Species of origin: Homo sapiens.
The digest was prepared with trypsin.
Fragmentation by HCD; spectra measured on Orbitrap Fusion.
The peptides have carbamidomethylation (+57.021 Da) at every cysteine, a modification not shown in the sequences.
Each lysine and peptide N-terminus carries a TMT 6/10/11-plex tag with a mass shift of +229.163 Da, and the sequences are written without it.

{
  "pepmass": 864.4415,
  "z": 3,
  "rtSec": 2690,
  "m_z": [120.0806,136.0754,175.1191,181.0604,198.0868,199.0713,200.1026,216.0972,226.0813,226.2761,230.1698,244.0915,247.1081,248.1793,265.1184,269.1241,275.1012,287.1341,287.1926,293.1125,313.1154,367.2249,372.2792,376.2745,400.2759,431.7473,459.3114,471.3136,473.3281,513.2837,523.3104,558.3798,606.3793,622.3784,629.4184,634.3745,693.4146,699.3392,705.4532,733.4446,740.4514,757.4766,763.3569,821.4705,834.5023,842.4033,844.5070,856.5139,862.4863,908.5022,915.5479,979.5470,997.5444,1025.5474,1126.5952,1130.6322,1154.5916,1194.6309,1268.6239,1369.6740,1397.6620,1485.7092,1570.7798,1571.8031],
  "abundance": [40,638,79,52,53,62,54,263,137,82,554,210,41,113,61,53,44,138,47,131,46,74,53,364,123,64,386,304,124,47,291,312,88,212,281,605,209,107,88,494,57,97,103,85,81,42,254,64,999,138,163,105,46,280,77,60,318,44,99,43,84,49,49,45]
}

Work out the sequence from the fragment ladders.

Precursor m/z 864.4415, charge 3+, neutral mass 2590.303 Da.

y series (read from the C-terminus; start 19.018, water plus a proton):
y1 376.2745: +357.2567 = K(+229.16)
y2 523.3104: +147.0359 = M(+15.99)
y3 622.3784: +99.0680 = V
y4 693.4146: +71.0362 = A
y5 821.4705: +128.0559 = Q
y6 908.5022: +87.0317 = S
y7 979.5470: +71.0448 = A
y9 1194.6309: +215.0839 = a gap, perhaps N + T, or Q + S
Difference between MH+ and the last y ion: 1396.68 = an open gap

With a proton (1.007) as the starting point, the b ladder from the N-terminus reads:
b1 287.1926: +286.1853 = G with the terminal +229.16
b2 400.2759: +113.0833 = L/I
b3 471.3136: +71.0377 = A
b4 634.3745: +163.0609 = Y
b5 733.4446: +99.0701 = V
b6 862.4863: +129.0417 = E
b7 1025.5474: +163.0611 = Y
b8 1154.5916: +129.0442 = E
b9 1268.6239: +114.0323 = N
b10 1397.6620: +129.0381 = E

From these steps alone: GLAYVEYENE[gap 215.0839]ASQAVM[+15.9949]K. L is written for L/I.

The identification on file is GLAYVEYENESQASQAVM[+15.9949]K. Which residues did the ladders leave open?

SQ accounts for the 215.0839 gap (calc. 215.091).
Total: 2590.299 Da calculated, 2590.303 Da from the precursor.

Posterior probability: 0.99
Annotation: 136.08 (imm. Y); 198.09 (internal SQ-H2O); 200.10 (internal QA); 216.10 (internal SQ); 226.08 (internal EN-H2O); 230.17 (tag ion); 244.09 (internal EN); 247.11 (internal VM[+15.9949]); 265.12 (internal EY-CO); 269.12 (internal SQA-H2O); 275.10 (internal EY-H2O); 287.13 (internal SQA); 287.19 (b1); 293.11 (internal EY); 372.28 (a2); 376.27 (y1); 400.28 (b2); 459.31 (y2-CH4SO); 471.31 (b3); 523.31 (y2); 558.38 (y3-CH4SO); 606.38 (a4); 622.38 (y3); 629.42 (y4-CH4SO); 634.37 (b4); 693.41 (y4); 705.45 (a5); 733.44 (b5); 757.48 (y5-CH4SO); 821.47 (y5); 844.51 (y6-CH4SO); 862.49 (b6); 908.50 (y6); 915.55 (y7-CH4SO); 979.55 (y7); 1025.55 (b7); 1126.60 (a8); 1130.63 (y9-CH4SO); 1154.59 (b8); 1194.63 (y9); 1268.62 (b9); 1369.67 (a10); 1397.66 (b10)